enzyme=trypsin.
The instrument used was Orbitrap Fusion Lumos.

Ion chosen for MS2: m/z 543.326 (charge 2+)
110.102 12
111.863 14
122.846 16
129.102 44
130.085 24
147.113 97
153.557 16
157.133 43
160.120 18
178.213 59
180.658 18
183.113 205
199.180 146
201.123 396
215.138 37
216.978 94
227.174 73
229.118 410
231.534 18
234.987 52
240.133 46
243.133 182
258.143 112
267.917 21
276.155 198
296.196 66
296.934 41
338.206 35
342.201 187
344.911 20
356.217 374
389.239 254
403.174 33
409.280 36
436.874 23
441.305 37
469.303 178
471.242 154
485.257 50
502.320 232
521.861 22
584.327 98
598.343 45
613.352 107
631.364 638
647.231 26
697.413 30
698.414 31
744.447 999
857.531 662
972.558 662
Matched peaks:
147.11  y1 +K
276.16  y2 +E
389.24  y3 +L
502.32  y4 +L
631.36  y5 +E
744.45  y6 +L
857.53  y7 +I
972.56  y8 +D
229.12  b2 +LD
342.20  b3 +I
584.33  b5 +LE
697.41  b6 +L
129.10  y1-H2O
130.09  y1-NH3
258.14  y2-H2O
613.35  y5-H2O
201.12  a2
199.18  int(IL-CO)
215.14  int(LE-CO)
227.17  int(IL)
243.13  int(LE)
338.21  int(ILE-H2O)
356.22  int(ILE)
469.30  int(ILEL)
471.24  int(DILE)
485.26  int(ELLE)
Possible identities:
- LDILELLEK 0.99
Elemental formula: C50H88N10O16
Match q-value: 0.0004
Stretches of unproven order: none